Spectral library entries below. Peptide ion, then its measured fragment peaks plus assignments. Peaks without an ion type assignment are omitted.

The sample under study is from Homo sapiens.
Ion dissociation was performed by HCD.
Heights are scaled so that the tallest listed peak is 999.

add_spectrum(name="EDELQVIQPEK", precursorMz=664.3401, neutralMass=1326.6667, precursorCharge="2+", Mz=[373.206, 129.102, 713.416, 374.118, 227.065, 484.239, 614.349, 147.112, 245.075, 102.055, 356.107, 483.255, 841.473, 824.451, 242.149, 227.101, 341.218, 101.071, 469.190, 130.086, 954.553, 217.082, 501.266, 276.154, 696.319, 225.121, 486.219, 353.181, 597.249, 258.143, 615.261, 355.199, 243.132, 228.133, 200.138, 199.106, 215.139, 487.200, 226.117, 469.270, 1083.593, 459.203, 371.191, 412.233], intensity=[999, 360, 298, 270, 265, 226, 221, 220, 214, 213, 213, 184, 167, 158, 151, 135, 125, 106, 102, 98, 97, 79, 71, 71, 69, 68, 63, 63, 60, 56, 55, 42, 35, 33, 33, 31, 28, 25, 24, 22, 22, 20, 18, 18], assignment=["y3", "y1-H2O", "y6", "b3", "b2-H2O", "y4-NH3", "y5", "y1", "b2", "a1", "b3-H2O", "y4-H2O", "y7", "y7-NH3", "internal LQ", "internal PE", "internal LQV", "immonium Q", "b4-H2O", "y1-NH3", "y8", "a2", "y4", "y2", "b6-H2O", "internal EL-H2O", "internal DELQ", "internal ELQ-H2O", "b5-H2O", "y2-H2O", "b5", "y3-H2O", "internal EL", "internal QV", "internal QV-CO", "internal PE-CO", "internal EL-CO", "b4", "internal QP", "y8-NH3++", "y9", "a4", "internal ELQ", "y7-H2O++"])
Confidence: 99%